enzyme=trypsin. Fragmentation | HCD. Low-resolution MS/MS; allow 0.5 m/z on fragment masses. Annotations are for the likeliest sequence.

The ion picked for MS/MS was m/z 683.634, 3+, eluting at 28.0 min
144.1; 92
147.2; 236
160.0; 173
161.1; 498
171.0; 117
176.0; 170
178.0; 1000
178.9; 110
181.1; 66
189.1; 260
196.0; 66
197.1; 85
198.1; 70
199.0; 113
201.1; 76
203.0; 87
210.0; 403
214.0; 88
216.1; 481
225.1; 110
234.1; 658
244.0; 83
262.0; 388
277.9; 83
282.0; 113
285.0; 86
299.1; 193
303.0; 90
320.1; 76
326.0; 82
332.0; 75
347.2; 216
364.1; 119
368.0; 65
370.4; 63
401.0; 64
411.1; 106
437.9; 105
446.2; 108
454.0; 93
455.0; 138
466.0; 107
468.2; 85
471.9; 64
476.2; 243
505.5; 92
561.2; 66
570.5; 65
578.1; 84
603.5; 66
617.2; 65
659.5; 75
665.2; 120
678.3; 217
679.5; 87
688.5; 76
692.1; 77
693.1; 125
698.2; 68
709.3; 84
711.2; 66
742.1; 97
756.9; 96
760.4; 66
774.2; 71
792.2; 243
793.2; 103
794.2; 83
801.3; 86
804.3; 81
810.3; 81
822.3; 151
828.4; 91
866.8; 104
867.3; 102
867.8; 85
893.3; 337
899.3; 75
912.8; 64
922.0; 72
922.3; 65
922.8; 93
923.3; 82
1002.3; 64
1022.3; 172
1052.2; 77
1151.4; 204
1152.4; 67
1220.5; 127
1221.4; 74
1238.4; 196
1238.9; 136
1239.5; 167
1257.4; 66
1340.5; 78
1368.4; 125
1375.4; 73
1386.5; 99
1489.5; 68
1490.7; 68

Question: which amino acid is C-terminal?
Lysine, K.

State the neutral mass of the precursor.
Neutral mass: 2047.880 Da; formula: (m/z − 1.00728) × 3.

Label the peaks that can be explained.
147.2 y1, 234.1 y2, 347.2 y3, 476.2 y4, 678.3 y6, 792.2 y7, 893.3 y8, 1022.3 y9, 1151.4 y10, 1238.4 y11, 1375.4 y12, 688.5 y12^2, 810.3 y14^2, 866.8 y15^2, 189.1 b2, 1257.4 b11, 774.2 y7-H2O, 1220.5 y11-H2O, 801.3 y14-H2O^2, 922.0 y16-H2O^2, 171.0 b2-H2O, 299.1 b3-H2O, 899.3 b16-H2O^2, 161.1 a2, 216.1 y2-H2O or b4^2, 793.2 y7 13C, 1152.4 y10 13C

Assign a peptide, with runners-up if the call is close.
TSQLT(+27.99)DHSEETNSDELSK
ID confidence: 85%
Next best: none close

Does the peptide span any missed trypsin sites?
The peptide contains none.

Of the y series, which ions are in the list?
y1, y2, y3, y4, y6, y7, y8, y9, y10, y11, y12, y14 and y15.